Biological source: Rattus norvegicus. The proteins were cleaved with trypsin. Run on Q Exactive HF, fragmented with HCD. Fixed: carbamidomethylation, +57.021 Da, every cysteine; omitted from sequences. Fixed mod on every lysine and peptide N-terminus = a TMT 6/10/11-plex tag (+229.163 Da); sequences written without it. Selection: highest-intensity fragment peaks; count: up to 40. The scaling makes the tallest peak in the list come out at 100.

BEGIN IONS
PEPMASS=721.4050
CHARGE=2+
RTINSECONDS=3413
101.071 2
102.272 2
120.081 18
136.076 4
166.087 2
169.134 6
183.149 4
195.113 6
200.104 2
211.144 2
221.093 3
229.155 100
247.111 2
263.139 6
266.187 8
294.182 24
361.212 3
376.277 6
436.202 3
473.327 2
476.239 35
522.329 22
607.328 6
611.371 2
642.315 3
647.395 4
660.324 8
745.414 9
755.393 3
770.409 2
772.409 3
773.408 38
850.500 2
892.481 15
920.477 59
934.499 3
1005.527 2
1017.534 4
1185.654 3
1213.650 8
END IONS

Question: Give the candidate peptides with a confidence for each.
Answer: {"MDPSLFPPVPL": "almost certain"}

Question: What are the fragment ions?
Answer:
* 120.081 = Imm-F
* 195.113 = internal PP
* 211.144 = y2-H2O
* 229.155 = y2
* 294.182 = internal PPV
* 361.212 = b1
* 476.239 = b2
* 522.329 = y5
* 642.315 = b4-H2O
* 660.324 = b4
* 745.414 = a5
* 755.393 = b5-H2O
* 773.408 = b5
* 892.481 = a6
* 920.477 = b6
* 1017.534 = b7
* 1185.654 = a9
* 1213.650 = b9

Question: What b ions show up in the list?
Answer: b1, b2, b4, b5, b6, b7 and b9.

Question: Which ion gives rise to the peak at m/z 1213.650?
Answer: Ion: b9. m/z: 1213.650. Corresponds to the first 9 residues (MDPSLFPPV), charge 1+.